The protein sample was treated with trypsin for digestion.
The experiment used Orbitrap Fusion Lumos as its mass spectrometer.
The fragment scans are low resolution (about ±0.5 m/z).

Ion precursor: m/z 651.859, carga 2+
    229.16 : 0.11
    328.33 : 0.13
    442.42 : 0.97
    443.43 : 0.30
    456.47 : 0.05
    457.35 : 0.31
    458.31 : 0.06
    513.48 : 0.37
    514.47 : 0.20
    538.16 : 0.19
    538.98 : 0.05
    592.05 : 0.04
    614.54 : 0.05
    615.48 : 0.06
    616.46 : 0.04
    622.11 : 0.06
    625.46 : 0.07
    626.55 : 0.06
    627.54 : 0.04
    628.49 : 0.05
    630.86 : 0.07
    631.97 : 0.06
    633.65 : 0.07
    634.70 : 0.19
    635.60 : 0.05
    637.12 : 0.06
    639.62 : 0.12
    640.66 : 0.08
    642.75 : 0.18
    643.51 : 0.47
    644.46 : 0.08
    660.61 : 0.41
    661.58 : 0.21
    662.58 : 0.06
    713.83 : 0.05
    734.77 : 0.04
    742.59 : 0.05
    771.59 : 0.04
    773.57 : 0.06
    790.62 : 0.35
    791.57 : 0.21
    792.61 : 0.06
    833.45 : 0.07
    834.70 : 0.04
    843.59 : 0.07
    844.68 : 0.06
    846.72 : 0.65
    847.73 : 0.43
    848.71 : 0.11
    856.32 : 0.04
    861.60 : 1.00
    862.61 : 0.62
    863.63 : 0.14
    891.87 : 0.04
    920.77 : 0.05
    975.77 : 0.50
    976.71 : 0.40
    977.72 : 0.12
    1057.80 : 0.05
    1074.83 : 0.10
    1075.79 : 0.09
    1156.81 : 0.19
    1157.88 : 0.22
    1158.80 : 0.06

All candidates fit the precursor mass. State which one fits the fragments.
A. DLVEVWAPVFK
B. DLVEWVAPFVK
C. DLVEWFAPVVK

Choice C (DLVEWFAPVVK). Totals of matched b and y ions: 9 for A, 12 for B and 15 for C.

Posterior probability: 0.99
Fragment annotation: 861.60 b7 | 442.42 y4 | 846.72 y7 | 862.61 b7 iso1 | 975.77 y8 | 847.73 y7 iso1 | 660.61 y6 | 976.71 y8 iso1 | 513.48 y5 | 790.62 b6 | 457.35 b4 | 443.43 y4 iso1 | 661.58 y6 iso1 | 791.57 b6 iso1 | 1156.81 b10 | 538.16 y9++ | 328.33 b3 | 229.16 b2 | 1074.83 y9 | 1075.79 y9 iso1 | 625.46 b5-H2O | 843.59 b7-H2O | 615.48 a5 | 458.31 b4 iso1 | 773.57 b6-NH3